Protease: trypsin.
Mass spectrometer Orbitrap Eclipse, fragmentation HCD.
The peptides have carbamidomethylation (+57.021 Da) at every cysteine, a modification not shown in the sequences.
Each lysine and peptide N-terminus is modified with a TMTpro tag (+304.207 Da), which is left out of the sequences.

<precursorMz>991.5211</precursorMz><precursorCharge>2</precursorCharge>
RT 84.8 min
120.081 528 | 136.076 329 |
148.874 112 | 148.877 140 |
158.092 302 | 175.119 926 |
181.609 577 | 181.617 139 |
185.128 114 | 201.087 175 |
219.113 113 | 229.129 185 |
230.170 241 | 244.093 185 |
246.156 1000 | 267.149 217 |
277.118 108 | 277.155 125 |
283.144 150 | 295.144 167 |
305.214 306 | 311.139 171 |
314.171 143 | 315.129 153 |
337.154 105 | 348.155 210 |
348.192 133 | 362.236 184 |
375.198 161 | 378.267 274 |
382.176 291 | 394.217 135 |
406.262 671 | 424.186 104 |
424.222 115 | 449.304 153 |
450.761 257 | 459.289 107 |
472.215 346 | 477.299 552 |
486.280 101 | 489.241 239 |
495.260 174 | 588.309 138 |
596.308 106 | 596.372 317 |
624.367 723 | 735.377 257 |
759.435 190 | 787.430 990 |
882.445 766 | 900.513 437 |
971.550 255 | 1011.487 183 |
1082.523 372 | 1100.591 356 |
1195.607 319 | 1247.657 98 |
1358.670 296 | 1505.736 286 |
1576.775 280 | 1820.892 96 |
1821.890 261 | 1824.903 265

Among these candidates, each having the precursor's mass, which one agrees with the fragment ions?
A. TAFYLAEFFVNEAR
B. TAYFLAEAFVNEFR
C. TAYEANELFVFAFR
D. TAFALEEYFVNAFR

A, i.e. TAFYLAEFFVNEAR.

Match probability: 99%
Peak labels: [(120.081, "F immonium"), (136.076, "Y immonium"), (158.092, "y1-17"), (175.119, "y1"), (185.128, "int(LA)"), (201.087, "int(AE)"), (219.113, "int(AF)"), (229.129, "y2-17"), (244.093, "int(NE)"), (246.156, "y2"), (267.149, "int(FF-28)"), (277.118, "int(EF)"), (277.155, "int(YL)"), (283.144, "int(FY-28)"), (295.144, "int(FF)"), (305.214, "intact tag"), (311.139, "int(FY)"), (314.171, "int(LAE)"), (315.129, "int(NEA)"), (348.155, "int(AEF)"), (348.192, "int(YLA)"), (375.198, "y3"), (378.267, "a1"), (382.176, "int(AFY)"), (406.262, "b1"), (424.186, "int(EFF)"), (424.222, "int(FYL)"), (449.304, "a2"), (459.289, "b2-18"), (472.215, "y4-17"), (477.299, "b2"), (489.241, "y4"), (495.260, "int(AFYL)"), (588.309, "y5"), (596.372, "a3"), (624.367, "b3"), (735.377, "y6"), (759.435, "a4"), (787.430, "b4"), (882.445, "y7"), (900.513, "b5"), (971.550, "b6"), (1011.487, "y8"), (1082.523, "y9"), (1100.591, "b7"), (1195.607, "y10"), (1247.657, "b8"), (1358.670, "y11"), (1505.736, "y12"), (1576.775, "y13")]